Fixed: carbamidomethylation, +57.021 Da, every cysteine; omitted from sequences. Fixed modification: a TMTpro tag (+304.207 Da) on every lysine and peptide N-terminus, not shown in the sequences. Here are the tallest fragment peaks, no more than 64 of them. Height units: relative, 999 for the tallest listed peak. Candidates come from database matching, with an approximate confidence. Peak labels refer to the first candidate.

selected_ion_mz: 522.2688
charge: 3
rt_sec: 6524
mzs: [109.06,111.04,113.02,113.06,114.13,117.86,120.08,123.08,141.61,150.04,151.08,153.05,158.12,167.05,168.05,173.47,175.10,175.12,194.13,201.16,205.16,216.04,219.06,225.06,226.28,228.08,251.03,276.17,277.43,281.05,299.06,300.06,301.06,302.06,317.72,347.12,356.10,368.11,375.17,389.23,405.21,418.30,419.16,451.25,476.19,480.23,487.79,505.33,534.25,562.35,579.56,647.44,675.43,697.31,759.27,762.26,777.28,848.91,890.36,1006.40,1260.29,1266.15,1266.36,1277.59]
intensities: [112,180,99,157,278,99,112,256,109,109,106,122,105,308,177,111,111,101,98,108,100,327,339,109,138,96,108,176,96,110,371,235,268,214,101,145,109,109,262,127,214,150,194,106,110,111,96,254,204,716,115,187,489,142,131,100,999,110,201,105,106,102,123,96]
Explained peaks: 175.12 -> y1+, 276.17 -> y2+, 405.21 -> y3+, 534.25 -> y4+, 777.28 -> y5+, 890.36 -> y6+, 418.30 -> b1+, 505.33 -> b2+, 562.35 -> b3+, 675.43 -> b4+, 759.27 -> y5-H2O+, 647.44 -> a4+, 216.04 -> Imm-Y(ph)
Proposed sequence: ISGLIY(+79.97)EETR, probability 99%
Formula: C60[13C]7H111N14[15N]2O24P
Taxon: Homo sapiens

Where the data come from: Organism(s): Homo sapiens. Tyrosine phosphoproteome profiling of tyrosine kinase-driven non-small cell lung cancer cell lines that are tolerant or sensitive to genotype-matched kinase inhibitors (MET, ALK, EGFR), comparing basal and inhibitor-treated phosphotyrosine signaling. Each run is one TMTpro multiplex combining several cell lines and treatment conditions for one driver kinase. The sample: material: cultured cancer cells; medium: RPMI-1640 with 10% FBS; extract: phosphotyrosine peptide immunoprecipitation then Fe-NTA enrichment. Digest: trypsin. Mass spectrometer: Orbitrap Exploris 480. Fragmentation method: HCD.